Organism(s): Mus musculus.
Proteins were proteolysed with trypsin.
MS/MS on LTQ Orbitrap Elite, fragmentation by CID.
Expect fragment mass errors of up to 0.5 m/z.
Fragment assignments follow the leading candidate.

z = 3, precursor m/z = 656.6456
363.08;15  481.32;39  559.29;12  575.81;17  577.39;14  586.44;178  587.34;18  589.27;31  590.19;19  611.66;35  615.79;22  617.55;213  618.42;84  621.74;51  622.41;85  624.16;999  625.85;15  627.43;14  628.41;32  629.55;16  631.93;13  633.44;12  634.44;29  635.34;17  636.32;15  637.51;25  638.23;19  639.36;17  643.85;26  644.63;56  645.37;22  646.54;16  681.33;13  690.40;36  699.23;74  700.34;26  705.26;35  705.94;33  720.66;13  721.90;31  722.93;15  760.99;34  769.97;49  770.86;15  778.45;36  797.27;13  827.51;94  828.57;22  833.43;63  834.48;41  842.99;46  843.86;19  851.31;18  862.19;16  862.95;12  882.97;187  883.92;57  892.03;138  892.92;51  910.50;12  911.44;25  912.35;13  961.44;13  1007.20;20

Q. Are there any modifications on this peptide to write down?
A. Yes, list phosphorylation on T7.

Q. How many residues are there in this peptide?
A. 17 residues.

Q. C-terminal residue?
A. That is lysine (K).

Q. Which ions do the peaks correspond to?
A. 624.16 (p-H3PO4^3), 882.97 (y15-H2O^2), 586.44 (y10^2), 892.03 (y15^2), 827.51 (y14^2), 699.23 (b7-H3PO4), 833.43 (y7), 769.97 (y13^2), 842.99 (y15-H3PO4^2), 834.48 (y7 13C), 690.40 (b12^2), 778.45 (y14-H3PO4^2), 705.26 (y12^2), 589.27 (y5), 700.34 (b7-H3PO4 13C), 911.44 (b16^2)

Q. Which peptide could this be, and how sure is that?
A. {"GKEDEGT[+79.9663]PIKEDIITDK": "99%"}

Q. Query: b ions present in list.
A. b12 and b16.